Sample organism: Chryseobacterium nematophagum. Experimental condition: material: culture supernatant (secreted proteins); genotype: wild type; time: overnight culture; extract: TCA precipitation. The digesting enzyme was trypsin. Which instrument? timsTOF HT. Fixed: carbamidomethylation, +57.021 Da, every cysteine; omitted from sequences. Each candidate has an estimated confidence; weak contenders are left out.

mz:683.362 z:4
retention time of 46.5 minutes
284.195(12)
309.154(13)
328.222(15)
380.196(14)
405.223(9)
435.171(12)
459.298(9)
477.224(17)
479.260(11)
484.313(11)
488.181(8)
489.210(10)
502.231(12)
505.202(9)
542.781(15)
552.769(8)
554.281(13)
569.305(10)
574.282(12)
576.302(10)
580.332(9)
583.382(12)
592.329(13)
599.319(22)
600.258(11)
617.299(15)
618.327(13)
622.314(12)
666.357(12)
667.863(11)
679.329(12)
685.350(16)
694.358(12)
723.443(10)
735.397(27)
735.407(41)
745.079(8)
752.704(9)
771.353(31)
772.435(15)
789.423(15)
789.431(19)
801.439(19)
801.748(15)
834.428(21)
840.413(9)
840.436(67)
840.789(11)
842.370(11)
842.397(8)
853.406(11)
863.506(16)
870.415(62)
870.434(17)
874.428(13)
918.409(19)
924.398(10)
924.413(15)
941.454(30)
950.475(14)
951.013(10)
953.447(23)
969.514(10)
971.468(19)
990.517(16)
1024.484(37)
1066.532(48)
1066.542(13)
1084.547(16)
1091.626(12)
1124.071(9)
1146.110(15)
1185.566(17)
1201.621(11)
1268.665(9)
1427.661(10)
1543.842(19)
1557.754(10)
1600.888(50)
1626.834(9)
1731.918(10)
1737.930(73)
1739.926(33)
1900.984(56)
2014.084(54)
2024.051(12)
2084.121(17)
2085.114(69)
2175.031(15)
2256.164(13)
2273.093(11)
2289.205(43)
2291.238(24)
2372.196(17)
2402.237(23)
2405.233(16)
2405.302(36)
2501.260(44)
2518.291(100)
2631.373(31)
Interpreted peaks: 328.222 (y3-NH3), 459.298 (y4), 735.407 (y6), 772.435 (y13²⁺), 801.748 (y21³⁺), 863.506 (y7), 951.013 (y16²⁺), 1091.626 (y9), 1543.842 (y13), 1600.888 (y14), 1737.930 (y15), 1900.984 (y16), 2014.084 (y17), 2085.114 (y18), 2289.205 (y20), 2501.260 (y22-NH3), 2518.291 (y22), 2631.373 (y23)
First choice: VIDNGFAIYHGPINQN[Deamidated]LKFENVVK
Est. probability: 0.70
Next best: VIDNGFAIYHGPINQ[Deamidated]NLKFENVVK, probability 0.15; VIDNGFAIYHGPIN[Deamidated]QNLKFENVVK, probability 0.10
Same sequence; the site is what is uncertain.
Protein's organism: Chryseobacterium nematophagum